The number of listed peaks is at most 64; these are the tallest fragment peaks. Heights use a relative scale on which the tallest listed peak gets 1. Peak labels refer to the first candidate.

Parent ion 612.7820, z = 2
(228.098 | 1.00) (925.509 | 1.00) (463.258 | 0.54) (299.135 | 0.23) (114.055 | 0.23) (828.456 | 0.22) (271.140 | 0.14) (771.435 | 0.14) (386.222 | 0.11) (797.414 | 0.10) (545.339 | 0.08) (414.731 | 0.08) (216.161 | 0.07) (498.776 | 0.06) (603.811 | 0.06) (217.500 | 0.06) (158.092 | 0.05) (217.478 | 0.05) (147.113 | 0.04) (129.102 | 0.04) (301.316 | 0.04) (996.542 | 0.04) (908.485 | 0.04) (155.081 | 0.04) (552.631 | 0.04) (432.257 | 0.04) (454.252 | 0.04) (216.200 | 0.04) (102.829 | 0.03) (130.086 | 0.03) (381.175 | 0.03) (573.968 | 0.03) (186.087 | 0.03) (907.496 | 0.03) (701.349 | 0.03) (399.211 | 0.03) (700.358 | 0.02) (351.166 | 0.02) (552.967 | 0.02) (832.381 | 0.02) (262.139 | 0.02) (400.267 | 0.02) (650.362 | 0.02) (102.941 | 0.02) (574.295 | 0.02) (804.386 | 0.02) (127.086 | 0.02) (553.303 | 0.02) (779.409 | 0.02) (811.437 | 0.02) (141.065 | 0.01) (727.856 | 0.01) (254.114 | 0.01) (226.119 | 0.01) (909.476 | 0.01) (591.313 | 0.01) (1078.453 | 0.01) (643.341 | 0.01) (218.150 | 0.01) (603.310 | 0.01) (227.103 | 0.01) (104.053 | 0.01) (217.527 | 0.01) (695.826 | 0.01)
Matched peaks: y1+ = 147.113, y1-H2O+ = 129.102, y1-NH3+ = 130.086, b6+ = 701.349, b7+ = 832.381, y2+ = 262.139, a7+ = 804.386, b9+ = 1078.453, immonium M = 104.053
Leading candidate: RNMEVAMMDK, 0.90
Modified residues: none; Error: +2.7 ppm; Bonds covered: 4 of 9; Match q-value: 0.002; Source protein: Apoptosis-stimulating of p53 protein 1 (Ppp1r13b, Q62415); Protein positions: 299-308; Measured neutral mass: 1223.549 Da; Stretches of unproven order: R1-A6

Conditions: The biological material was derived from Mus musculus. The sample: strain: C57BL/10J; extract: SDS lysate, MED FASP LysC and trypsin digest. Protease: trypsin. Precursors were fragmented using HCD; instrument: Q Exactive HF.